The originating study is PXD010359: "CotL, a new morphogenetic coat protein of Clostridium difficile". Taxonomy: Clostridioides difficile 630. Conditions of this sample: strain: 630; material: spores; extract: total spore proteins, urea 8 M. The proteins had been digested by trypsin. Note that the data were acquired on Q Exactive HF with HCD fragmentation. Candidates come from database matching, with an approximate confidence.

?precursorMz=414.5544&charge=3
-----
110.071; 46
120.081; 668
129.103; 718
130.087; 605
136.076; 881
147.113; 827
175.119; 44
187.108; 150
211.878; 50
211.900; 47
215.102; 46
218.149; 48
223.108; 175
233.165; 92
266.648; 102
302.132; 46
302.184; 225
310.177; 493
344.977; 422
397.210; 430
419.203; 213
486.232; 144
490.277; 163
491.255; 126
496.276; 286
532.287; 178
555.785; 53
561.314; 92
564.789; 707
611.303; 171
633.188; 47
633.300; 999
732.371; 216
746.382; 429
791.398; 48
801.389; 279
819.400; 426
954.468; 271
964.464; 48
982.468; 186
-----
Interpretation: IFRDVDVSYK
Probability correct: 99%
Modifications: none
Calculated mass: 1240.6452 Da
Mass error: -3.1 ppm
Matched intensity: 65%
Protein match: CRISPR-associated ATP-dependent helicase (CD630_24510, Q182D7)
Protein positions: 732-741
Protein's organism: Clostridioides difficile
Neutral mass: 1240.641 Da
What each peak is: {"147.113": "y1+", "310.177": "y2+", "397.210": "y3+", "496.276": "y4+", "611.303": "y5+", "491.255": "y8++", "564.789": "y9++", "532.287": "b4+", "266.648": "b4++", "746.382": "b6+", "129.103": "y1-H2O+", "130.087": "y1-NH3+", "555.785": "y9-H2O++", "233.165": "a2+", "187.108": "int(VS)", "215.102": "int(DV)", "419.203": "int(FRD)", "486.232": "int(RDVD)", "120.081": "immonium F", "136.076": "immonium Y"}